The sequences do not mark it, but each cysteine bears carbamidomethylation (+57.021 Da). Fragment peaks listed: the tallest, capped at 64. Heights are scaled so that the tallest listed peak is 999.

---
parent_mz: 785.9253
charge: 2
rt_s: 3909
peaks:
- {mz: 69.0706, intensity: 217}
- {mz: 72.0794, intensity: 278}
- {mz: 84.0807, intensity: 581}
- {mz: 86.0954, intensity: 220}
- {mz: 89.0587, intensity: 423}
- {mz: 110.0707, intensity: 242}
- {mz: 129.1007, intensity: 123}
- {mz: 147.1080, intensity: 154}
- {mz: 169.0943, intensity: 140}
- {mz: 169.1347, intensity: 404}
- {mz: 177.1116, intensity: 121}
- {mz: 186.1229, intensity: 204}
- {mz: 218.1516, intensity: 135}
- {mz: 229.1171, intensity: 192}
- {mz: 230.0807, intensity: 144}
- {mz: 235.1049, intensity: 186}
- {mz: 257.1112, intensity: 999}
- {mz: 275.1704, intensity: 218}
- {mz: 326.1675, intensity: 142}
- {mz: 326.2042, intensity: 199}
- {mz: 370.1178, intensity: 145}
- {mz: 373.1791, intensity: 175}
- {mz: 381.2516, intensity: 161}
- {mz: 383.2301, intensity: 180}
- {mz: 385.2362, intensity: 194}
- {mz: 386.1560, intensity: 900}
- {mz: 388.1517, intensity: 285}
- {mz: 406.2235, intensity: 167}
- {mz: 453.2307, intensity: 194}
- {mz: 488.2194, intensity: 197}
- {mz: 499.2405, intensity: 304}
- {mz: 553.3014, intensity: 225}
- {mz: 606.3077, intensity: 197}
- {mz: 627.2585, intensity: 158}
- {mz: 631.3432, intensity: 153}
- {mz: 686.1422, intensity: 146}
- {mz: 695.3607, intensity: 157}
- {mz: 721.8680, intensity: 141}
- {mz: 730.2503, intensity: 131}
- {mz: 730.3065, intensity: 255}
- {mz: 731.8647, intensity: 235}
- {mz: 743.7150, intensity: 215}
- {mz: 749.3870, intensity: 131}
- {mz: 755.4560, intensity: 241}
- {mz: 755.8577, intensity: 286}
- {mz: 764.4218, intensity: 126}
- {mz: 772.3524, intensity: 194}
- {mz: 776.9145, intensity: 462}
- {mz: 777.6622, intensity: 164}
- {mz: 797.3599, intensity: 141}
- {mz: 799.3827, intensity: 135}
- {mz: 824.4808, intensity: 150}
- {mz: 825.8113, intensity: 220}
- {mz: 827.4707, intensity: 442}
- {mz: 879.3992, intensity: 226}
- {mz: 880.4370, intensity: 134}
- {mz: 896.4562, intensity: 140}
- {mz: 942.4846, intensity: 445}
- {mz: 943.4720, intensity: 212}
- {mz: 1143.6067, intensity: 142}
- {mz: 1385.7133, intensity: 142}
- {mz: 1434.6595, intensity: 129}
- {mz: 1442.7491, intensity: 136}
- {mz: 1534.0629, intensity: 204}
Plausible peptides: none found

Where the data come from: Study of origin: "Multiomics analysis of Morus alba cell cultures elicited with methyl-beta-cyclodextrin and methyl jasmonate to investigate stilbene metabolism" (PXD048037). The sample derives from Morus alba. Protein cleavage by trypsin. Precursors were fragmented using CID; instrument: 6550 iFunnel Q-TOF LC/MS.